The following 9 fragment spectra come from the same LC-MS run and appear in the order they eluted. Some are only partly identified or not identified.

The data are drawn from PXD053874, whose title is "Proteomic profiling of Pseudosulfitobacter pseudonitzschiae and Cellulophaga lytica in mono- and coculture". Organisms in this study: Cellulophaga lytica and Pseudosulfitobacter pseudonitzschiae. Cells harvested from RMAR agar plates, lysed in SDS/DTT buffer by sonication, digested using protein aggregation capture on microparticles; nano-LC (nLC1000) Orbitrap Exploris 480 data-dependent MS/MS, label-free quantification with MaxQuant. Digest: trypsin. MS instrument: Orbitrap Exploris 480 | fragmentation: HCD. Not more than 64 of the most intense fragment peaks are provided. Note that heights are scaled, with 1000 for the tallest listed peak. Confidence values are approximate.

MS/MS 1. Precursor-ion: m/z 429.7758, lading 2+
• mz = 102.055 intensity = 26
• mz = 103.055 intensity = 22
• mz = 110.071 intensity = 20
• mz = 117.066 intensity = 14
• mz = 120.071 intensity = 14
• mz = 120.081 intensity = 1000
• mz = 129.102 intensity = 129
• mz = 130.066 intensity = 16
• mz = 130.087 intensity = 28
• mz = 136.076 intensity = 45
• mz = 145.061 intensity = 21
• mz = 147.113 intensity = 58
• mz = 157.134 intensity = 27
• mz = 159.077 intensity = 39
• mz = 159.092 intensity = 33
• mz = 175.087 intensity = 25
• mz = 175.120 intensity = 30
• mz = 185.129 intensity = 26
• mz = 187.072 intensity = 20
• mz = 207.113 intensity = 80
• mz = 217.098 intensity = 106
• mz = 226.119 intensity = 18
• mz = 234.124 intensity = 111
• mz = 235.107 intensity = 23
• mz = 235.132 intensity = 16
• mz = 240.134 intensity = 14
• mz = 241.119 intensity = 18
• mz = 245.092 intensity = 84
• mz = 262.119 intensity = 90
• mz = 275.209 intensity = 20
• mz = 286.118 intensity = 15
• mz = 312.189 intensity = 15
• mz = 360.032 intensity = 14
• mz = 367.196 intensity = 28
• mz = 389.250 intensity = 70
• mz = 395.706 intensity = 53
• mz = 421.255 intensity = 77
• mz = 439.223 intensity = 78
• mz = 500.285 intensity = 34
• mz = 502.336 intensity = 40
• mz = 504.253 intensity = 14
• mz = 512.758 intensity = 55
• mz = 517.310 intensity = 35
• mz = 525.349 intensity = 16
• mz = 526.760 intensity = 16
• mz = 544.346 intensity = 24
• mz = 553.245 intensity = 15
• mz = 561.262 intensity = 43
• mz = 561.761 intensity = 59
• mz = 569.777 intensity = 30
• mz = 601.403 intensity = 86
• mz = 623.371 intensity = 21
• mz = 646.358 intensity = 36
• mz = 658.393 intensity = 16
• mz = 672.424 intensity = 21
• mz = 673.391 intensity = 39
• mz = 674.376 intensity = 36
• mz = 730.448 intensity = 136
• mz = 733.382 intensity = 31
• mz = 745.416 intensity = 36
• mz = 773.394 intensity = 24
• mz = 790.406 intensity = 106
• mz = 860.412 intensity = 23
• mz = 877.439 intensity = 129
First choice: KEVLTIR
Confidence: strong, 90%
Could also be: none close
Mods: none
Intensity explained: 14%
Bonds covered: 5 of 6
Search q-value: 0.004
Cleavage: one end was not made by the enzyme
Order not fixed by the main ion series: T5-I6
Peak assignments: immonium E 102.055, y1 175.120, b2-H2O 240.134, b2-NH3 241.119, y3 389.250, parent-NH3++ 421.255, y4 502.336, y5 601.403, y6 730.448

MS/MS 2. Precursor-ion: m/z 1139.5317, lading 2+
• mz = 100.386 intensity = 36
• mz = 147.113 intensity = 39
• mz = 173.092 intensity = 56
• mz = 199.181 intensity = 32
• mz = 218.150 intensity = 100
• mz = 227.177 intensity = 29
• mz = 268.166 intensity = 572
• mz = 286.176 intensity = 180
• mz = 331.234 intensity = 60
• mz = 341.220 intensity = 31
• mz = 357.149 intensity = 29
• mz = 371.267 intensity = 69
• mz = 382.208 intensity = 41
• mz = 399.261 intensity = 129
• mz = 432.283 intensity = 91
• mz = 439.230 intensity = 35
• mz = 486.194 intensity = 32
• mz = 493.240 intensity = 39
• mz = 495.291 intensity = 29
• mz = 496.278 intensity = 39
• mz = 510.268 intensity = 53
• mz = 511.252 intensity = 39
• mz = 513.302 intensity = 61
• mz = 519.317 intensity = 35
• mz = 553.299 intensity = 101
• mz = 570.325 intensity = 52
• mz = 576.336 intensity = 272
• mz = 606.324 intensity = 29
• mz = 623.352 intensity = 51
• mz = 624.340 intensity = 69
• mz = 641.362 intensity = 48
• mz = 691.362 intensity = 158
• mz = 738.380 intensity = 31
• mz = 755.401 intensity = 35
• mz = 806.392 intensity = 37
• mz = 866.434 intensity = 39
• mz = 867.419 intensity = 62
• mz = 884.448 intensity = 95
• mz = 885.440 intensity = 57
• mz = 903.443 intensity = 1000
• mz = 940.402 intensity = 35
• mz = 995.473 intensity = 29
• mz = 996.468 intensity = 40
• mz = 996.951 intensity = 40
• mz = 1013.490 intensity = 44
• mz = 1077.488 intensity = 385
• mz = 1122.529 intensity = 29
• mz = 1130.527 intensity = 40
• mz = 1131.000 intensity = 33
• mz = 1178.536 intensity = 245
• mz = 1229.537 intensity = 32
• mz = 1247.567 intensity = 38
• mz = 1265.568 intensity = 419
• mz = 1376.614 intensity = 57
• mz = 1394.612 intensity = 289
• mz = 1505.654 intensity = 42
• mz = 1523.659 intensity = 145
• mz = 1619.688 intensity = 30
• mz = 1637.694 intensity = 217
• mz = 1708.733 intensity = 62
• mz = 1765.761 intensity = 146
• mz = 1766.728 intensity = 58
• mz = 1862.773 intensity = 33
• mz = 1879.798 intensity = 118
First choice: ATIINGANEESTC[+71.0371]PDDGSTLAK
Confidence: strong, 90%
Could also be: none close
Peak assignments: y1 147.113, b2 173.092, internal-II-CO 199.181, y2 218.150, internal-II 227.177, b3-H2O 268.166, b3 286.176, y3 331.234, internal-IIN 341.220, internal-NGAN 357.149, a4 371.267, b4 399.261, y4 432.283, b5-H2O 495.291, b5-NH3 496.278, b5 513.302, y5 519.317, b6-NH3 553.299, b6 570.325, y6 576.336, b7-H2O 623.352, b7-NH3 624.340, b7 641.362, y7 691.362, b8-NH3 738.380, b8 755.401, y8 806.392, b9-H2O 866.434, b9-NH3 867.419, b9 884.448, y9-H2O 885.440, y9 903.443, y18++ 940.402, b10-H2O 995.473, b10-NH3 996.468, y19++ 996.951, b10 1013.490, y10 1077.488, parent-H2O++ 1130.527, y11 1178.536, y12-H2O 1247.567, y12 1265.568, y13 1394.612, y14-H2O 1505.654, y14 1523.659, y15-H2O 1619.688, y15 1637.694, y16 1708.733, y17 1765.761, y18-NH3 1862.773, y18 1879.798

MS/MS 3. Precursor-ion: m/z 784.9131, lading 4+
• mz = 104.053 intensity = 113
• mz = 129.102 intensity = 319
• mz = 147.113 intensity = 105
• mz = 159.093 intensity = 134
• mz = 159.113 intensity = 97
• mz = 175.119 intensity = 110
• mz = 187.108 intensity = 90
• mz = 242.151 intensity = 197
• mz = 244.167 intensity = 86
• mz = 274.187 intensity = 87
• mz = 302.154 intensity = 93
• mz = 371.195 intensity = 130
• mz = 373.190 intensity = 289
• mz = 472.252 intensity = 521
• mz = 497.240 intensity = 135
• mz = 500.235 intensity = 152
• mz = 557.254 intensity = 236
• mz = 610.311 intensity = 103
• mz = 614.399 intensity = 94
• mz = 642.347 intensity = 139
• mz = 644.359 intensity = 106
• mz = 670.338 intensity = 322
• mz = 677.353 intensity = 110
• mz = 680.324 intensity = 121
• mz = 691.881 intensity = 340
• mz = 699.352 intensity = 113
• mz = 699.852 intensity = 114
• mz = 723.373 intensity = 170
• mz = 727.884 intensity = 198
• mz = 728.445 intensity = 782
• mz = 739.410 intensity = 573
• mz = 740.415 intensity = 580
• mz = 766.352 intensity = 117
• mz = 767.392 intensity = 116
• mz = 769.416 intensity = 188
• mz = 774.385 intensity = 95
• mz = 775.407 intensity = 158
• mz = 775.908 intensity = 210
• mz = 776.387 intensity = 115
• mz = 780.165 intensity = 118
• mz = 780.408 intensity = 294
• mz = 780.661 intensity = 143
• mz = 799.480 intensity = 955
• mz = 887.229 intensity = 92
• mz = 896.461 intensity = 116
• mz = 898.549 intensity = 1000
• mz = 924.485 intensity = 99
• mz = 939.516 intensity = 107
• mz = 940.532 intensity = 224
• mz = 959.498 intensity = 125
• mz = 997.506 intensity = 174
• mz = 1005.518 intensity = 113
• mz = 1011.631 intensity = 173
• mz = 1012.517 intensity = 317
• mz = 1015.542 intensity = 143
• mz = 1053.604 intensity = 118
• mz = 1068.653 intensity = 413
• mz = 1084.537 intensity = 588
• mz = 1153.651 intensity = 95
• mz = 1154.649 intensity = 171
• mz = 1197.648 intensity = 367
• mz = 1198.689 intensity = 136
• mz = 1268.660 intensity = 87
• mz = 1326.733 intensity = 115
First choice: no peptide assigned

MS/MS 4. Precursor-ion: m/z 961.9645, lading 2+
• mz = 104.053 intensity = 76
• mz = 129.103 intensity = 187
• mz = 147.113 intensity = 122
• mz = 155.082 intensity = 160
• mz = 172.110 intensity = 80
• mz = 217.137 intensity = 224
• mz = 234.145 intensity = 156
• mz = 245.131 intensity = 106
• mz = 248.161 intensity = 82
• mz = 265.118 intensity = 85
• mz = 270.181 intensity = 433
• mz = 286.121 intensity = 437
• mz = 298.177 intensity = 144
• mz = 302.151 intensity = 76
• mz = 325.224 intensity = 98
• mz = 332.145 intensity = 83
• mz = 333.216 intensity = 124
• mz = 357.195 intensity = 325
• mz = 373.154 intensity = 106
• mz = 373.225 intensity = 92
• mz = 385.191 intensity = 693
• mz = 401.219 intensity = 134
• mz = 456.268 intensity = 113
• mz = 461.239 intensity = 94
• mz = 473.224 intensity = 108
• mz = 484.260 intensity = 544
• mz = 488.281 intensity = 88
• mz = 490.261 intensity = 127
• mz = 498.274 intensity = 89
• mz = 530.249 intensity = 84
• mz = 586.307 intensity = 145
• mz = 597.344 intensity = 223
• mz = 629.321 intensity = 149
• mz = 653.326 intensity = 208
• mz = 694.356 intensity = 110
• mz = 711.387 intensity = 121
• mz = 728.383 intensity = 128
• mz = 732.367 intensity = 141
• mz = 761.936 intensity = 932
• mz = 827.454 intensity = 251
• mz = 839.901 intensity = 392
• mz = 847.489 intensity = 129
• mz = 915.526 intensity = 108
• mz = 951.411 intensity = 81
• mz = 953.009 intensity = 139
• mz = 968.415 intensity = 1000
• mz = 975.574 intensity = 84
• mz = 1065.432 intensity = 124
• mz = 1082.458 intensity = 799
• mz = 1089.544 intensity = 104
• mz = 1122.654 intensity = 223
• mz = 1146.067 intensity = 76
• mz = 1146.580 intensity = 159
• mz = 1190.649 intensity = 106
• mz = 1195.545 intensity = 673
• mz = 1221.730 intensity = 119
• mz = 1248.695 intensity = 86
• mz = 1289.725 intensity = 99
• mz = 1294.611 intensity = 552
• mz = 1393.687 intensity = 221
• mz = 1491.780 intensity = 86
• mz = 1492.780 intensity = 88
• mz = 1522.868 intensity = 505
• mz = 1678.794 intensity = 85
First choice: MLPGMVVINPCDYNQTK
Confidence: strong, 90%
Could also be: none close
Peak assignments: immonium M 104.053, y1-H2O 129.103, y1 147.113, a2 217.137, b2 245.131, y2 248.161, internal-PGM 286.121, internal-PGMV 385.191, internal-PGMVV 484.260, y4 490.261, b5 530.249, internal-PGMVVI 597.344, b6 629.321, y5 653.326, b7 728.383, y15++ 839.901, y8 968.415, y9-NH3 1065.432, y9 1082.458, y10 1195.545, y11 1294.611, y12 1393.687, y15 1678.794

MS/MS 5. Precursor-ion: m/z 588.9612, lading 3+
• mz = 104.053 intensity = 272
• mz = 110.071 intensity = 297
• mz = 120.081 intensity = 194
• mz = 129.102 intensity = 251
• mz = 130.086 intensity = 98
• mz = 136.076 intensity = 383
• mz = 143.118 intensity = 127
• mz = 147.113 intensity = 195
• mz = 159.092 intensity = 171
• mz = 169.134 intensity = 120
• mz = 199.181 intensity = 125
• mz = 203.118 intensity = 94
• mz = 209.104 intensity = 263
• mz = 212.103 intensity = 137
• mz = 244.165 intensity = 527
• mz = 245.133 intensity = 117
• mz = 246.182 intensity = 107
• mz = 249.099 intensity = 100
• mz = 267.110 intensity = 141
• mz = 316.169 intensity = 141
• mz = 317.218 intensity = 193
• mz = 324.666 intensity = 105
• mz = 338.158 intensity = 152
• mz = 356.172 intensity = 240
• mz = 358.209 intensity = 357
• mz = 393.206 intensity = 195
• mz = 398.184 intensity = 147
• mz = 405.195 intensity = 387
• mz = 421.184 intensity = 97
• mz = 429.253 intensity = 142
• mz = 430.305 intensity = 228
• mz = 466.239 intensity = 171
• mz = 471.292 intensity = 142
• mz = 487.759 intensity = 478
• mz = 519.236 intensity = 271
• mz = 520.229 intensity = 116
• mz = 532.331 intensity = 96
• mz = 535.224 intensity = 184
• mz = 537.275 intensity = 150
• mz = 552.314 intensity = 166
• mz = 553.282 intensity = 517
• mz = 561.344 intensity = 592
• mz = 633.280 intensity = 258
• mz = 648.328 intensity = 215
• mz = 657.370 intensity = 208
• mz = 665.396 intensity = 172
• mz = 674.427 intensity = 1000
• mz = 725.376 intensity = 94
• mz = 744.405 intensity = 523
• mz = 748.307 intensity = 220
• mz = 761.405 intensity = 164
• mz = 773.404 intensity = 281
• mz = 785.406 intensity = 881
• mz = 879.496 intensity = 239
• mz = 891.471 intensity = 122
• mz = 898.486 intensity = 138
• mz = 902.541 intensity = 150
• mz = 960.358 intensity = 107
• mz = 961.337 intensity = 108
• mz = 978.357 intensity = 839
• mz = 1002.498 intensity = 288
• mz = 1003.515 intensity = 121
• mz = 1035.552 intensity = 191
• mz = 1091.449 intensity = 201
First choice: HAFYNDDDILMLAVK
Confidence: very strong, 99%
Could also be: none close
Mods: none
Intensity explained: 45%
Bonds covered: 13 of 14
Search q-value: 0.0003
Cleavage: one end was not made by the enzyme
Order not fixed by the main ion series: H1-A2
Peak assignments: immonium M 104.053, immonium H 110.071, immonium F 120.081, y1-H2O 129.102, y1-NH3 130.086, immonium Y 136.076, y1 147.113, b2 209.104, internal-LM 245.133, y2 246.182, internal-MLA 316.169, y3 317.218, b3-H2O 338.158, b3 356.172, internal-LMLA 429.253, y4 430.305, b4 519.236, y5 561.344, b5 633.280, y6 674.427, b6 748.307, y8 902.541, b8-H2O 960.358, b8-NH3 961.337, b8 978.357, b9 1091.449

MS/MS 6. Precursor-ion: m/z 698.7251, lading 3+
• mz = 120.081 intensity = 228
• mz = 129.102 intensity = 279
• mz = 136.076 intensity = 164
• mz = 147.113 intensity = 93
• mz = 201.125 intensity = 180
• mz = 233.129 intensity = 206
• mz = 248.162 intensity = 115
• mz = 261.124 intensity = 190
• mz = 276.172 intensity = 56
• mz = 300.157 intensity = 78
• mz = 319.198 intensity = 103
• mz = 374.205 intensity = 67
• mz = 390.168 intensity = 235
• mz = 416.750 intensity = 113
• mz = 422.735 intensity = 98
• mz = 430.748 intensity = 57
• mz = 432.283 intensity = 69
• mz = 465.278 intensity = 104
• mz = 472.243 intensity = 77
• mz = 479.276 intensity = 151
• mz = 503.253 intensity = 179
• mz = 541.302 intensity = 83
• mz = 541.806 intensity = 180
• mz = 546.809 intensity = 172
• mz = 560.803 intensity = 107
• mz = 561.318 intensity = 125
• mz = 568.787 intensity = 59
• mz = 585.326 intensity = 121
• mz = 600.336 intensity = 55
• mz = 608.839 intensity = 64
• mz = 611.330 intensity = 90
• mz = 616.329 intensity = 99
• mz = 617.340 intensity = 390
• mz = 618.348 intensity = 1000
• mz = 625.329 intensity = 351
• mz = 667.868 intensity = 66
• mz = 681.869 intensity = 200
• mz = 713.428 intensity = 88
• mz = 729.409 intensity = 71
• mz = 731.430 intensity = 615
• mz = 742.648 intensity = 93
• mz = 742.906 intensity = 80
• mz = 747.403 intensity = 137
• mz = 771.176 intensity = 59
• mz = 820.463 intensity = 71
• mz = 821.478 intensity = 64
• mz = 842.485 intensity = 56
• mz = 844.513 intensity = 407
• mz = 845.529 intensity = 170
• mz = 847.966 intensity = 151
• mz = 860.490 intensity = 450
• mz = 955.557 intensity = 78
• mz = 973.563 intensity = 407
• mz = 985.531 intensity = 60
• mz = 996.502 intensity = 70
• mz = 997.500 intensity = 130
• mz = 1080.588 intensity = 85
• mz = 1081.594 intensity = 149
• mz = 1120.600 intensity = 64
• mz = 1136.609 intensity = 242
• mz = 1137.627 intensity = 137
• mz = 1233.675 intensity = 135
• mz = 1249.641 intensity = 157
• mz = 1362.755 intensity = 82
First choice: FKKLDDIPYELIGELATK picked at isotope +1
Confidence: very strong, 99%
Could also be: none close
Mods: none
Intensity explained: 74%
Bonds covered: 13 of 17
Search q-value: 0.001
Order not fixed by the main ion series: F1-K2, K3-D6
Peak assignments: immonium F 120.081, y1-H2O 129.102, immonium Y 136.076, y1 147.113, internal-PY-CO 233.129, y2 248.162, internal-PY 261.124, b2 276.172, internal-IGE 300.157, y3 319.198, b6++ 374.205, internal-PYE 390.168, b7++ 430.748, y4 432.283, internal-KLDD 472.243, b8++ 479.276, internal-IPYE 503.253, b9++ 560.803, y5 561.318, y6-H2O 600.336, b10-H2O++ 616.329, y11++ 617.340, y6 618.348, b10++ 625.329, b11++ 681.869, y7-H2O 713.428, b12-H2O++ 729.409, y7 731.430, b6 747.403, b7-H2O 842.485, y8 844.513, b7 860.490, y9-H2O 955.557, y9 973.563, b9 1120.600, y10 1136.609, y11 1233.675, b10 1249.641, b11 1362.755

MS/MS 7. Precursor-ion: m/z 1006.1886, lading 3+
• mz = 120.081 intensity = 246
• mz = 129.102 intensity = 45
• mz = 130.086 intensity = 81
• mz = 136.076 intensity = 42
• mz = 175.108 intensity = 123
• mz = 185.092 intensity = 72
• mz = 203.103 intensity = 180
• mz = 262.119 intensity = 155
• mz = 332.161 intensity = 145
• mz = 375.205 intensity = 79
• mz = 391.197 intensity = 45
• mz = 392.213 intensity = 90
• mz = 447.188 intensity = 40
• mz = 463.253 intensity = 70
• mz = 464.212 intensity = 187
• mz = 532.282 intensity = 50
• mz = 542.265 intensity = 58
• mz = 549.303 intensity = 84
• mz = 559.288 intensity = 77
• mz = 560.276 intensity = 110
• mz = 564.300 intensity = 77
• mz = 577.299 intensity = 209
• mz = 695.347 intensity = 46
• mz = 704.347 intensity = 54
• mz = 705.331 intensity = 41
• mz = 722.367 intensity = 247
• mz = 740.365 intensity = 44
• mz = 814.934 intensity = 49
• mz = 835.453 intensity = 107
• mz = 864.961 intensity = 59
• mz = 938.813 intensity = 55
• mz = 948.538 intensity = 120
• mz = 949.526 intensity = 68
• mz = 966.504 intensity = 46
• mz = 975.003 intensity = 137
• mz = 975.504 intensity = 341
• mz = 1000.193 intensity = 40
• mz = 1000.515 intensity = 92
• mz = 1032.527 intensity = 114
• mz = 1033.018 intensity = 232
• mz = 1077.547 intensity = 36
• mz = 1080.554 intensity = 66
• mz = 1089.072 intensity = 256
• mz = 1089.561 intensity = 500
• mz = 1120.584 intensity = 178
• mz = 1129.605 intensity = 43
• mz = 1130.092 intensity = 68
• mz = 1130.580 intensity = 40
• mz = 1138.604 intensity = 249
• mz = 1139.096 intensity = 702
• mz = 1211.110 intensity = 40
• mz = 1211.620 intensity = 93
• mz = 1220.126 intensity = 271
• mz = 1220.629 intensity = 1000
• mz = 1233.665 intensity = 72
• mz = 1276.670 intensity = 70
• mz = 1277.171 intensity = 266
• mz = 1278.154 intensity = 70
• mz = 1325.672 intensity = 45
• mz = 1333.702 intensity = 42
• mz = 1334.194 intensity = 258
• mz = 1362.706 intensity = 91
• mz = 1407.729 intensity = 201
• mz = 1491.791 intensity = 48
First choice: TTFNLYVLDGYTHKEIGDLLGTTAGTSK picked at isotope +1
Confidence: very strong, 99%
Could also be: none close
Mods: none
Intensity explained: 82%
Bonds covered: 19 of 27
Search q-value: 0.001
Order not fixed by the main ion series: G10-Y11, T12-K14, G21-T22, G25-K28
Peak assignments: immonium F 120.081, y1-H2O 129.102, y1-NH3 130.086, immonium Y 136.076, a2 175.108, b2-H2O 185.092, b2 203.103, internal-FN 262.119, b3-H2O 332.161, internal-FNL 375.205, internal-NLY 391.197, y4 392.213, b4-NH3 447.188, y5 463.253, b4 464.212, y11++ 532.282, a5 549.303, b5-H2O 559.288, b5-NH3 560.276, y6 564.300, b5 577.299, y8-H2O 704.347, y8-NH3 705.331, y8 722.367, b6 740.365, y9 835.453, y17++ 864.961, y10 948.538, y19-NH3++ 966.504, y19++ 975.003, y19++ isotope 975.504, y20++ 1032.527, y21-NH3++ 1080.554, y21++ 1089.072, y12 1120.584, y22-H2O++ 1129.605, y22-NH3++ 1130.092, y22++ 1138.604, b20-NH3++ 1139.096, y23-H2O++ 1211.110, y23-NH3++ 1211.620, y23++ 1220.126, y23++ isotope 1220.629, y13 1233.665, y24++ 1276.670, b23++ 1277.171, y25++ 1333.702, y25++ isotope 1334.194, y14 1362.706

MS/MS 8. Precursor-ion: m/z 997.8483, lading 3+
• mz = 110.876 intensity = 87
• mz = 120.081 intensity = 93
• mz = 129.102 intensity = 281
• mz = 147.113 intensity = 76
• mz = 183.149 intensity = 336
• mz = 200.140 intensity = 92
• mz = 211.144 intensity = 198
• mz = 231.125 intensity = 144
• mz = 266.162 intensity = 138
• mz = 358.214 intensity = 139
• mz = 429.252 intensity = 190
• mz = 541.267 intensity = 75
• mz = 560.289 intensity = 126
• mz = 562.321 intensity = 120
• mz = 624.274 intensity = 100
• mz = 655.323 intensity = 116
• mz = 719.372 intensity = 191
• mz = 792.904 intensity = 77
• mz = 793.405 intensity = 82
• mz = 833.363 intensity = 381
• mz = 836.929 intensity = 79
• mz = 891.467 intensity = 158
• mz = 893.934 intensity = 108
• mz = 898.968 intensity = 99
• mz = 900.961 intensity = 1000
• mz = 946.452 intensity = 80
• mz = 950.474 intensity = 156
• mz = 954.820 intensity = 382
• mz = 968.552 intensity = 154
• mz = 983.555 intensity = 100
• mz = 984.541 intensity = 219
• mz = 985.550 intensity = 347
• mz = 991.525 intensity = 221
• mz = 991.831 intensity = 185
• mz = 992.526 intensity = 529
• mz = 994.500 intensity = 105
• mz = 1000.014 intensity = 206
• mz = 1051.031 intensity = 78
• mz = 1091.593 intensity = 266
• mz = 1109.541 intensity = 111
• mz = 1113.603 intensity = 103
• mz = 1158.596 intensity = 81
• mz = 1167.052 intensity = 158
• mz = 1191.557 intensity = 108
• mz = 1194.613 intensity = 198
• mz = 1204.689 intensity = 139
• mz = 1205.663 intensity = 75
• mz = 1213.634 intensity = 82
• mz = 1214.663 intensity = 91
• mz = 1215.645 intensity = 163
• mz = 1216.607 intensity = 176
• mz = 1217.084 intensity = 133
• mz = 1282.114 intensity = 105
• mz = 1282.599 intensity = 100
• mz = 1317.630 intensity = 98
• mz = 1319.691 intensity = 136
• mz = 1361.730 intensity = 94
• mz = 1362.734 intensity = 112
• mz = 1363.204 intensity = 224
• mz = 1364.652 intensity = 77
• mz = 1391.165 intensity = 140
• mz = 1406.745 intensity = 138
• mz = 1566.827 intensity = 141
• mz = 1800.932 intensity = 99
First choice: KHGGEDLGSISIKDFSDLVTSEINSTLK picked at isotope +1
Confidence: very strong, 99%
Could also be: none close
Mods: none
Intensity explained: 42%
Bonds covered: 15 of 27
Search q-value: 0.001
Order not fixed by the main ion series: G3-D6, L7-I10, K13-D14, S21-I23, N24-L27
Peak assignments: immonium F 120.081, y1-H2O 129.102, y1 147.113, b2 266.162, b11++ 541.267, y5 562.321, b6 624.274, b14++ 719.372, b15++ 792.904, b15++ isotope 793.405, y8 891.467, b17++ 893.934, y16++ 898.968, b18++ 950.474, y27+++ 954.820, parent-H2O+++ 991.525, parent-NH3+++ 991.831, y9 992.526, b10 994.500, b19++ 1000.014, y10 1091.593, b12 1194.613, y11 1204.689, y12 1319.691, y26++ 1363.204, y13 1406.745

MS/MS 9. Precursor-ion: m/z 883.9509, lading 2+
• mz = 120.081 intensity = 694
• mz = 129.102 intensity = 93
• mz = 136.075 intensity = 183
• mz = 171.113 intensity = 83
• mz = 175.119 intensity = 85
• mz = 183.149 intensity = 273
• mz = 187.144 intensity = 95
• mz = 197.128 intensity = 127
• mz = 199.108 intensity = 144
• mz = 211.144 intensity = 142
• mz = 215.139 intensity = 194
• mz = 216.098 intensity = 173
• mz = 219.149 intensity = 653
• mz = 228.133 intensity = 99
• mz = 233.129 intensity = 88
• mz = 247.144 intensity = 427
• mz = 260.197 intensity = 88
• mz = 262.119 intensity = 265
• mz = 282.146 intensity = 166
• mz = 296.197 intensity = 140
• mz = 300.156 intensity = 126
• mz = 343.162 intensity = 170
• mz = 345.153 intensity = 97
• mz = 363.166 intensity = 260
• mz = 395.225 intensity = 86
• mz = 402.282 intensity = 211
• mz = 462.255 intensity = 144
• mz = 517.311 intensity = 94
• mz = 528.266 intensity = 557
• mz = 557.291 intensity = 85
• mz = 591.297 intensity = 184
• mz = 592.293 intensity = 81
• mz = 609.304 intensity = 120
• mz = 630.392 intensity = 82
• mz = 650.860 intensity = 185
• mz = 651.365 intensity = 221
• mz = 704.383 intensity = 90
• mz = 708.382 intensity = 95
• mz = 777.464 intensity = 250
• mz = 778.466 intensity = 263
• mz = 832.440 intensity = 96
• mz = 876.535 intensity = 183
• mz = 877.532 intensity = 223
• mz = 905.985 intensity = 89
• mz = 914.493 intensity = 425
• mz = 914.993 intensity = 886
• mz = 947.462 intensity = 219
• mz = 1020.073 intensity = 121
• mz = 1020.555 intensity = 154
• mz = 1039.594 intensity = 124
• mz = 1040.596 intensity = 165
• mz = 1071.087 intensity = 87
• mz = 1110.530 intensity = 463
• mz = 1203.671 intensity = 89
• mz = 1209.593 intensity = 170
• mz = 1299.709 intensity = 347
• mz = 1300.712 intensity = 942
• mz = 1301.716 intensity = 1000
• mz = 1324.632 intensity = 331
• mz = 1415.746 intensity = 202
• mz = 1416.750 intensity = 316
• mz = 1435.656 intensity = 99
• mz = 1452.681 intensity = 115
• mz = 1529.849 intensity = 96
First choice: LTVQDVYDQIESDLK picked at isotope +1
Confidence: very strong, 99%
Could also be: none close
Mods: none
Intensity explained: 20%
Bonds covered: 11 of 14
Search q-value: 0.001
Order not fixed by the main ion series: L1-T2, S12-D13, L14-K15
Peak assignments: y1-H2O 129.102, immonium Y 136.075, a2 187.144, b2-H2O 197.128, b2 215.139, y2 260.197, b3-H2O 296.197, y4 462.255, b5 557.291, y5 591.297, y6 704.383, y7 832.440, y8 947.462, y9 1110.530, y10 1209.593, y11 1324.632, y12-NH3 1435.656, y12 1452.681